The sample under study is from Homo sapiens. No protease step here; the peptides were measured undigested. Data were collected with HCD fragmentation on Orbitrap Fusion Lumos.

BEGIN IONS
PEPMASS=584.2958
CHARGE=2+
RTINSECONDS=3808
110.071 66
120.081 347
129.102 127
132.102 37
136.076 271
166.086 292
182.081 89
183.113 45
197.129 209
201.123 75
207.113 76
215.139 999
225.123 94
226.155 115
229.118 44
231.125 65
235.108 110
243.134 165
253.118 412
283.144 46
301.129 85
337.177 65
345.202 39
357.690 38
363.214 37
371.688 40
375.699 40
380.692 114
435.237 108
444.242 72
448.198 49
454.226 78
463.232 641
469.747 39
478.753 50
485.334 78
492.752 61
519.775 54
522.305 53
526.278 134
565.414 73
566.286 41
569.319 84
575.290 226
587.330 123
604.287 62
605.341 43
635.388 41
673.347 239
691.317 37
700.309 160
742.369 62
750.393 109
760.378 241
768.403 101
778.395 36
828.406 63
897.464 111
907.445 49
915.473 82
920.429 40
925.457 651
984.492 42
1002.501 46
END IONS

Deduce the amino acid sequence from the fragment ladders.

Taking the precursor at m/z 584.2958 with its charge of 2+, we get a neutral mass of 1166.577 Da.

y-ion series, C-terminus onward, starting at 19.018 (water plus a proton):
y1 166.086: +147.068 = F
y2 253.118: +87.032 = S
y(n) 700.309: +447.191 = a gap (residues unknown)
y(n) 828.406: +128.097 = K
y(n) 925.457: +97.051 = P
From the last y ion up to MH+: 242.13 = a gap (could be E + L/I, or K + N, in either order)

Reading from the N-terminal end, the b series starts at a proton (1.007):
b2 243.134: +242.127 = a gap (could be E + L/I, or K + N, in either order)
b(n) 605.341: +362.207 = a gap (residues unknown)
b(n) 768.403: +163.062 = Y
b(n) 915.473: +147.070 = F
b(n) 1002.501: +87.028 = S
Step from the last b ion to MH+ less water: 147.07 = F

From b 605.341, y 700.309 and the neutral mass: 137.06 = H

Partial sequence: [242.127]PKHYFSF.

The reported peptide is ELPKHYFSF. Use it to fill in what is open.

- EL: calculated 242.127, observed 242.127
Calculated mass 1166.576 Da; observed 1166.577 Da.

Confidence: near certain
What each peak is:
y1	166.086
y2	253.118
y5	700.309
y6	828.406
y7	925.457
y7^2+	463.232
y8^2+	519.775
b2	243.134
b5	605.341
b6	768.403
b7	915.473
b8	1002.501
y2-H2O	235.108
y7-H2O	907.445
y7-H2O^2+	454.226
b2-H2O	225.123
b5-H2O	587.330
b6-H2O	750.393
b6-H2O^2+	375.699
b7-H2O	897.464
b8-H2O	984.492
b8-H2O^2+	492.752
a2	215.139
parent-H2O^2+	575.290
internal PK	226.155
internal HY	301.129
internal PKH	363.214
internal HYF	448.198
internal PKHY	526.278
internal PKHYF	673.347
internal PKHYFS	760.378
imm. H	110.071
imm. F	120.081
imm. Y	136.076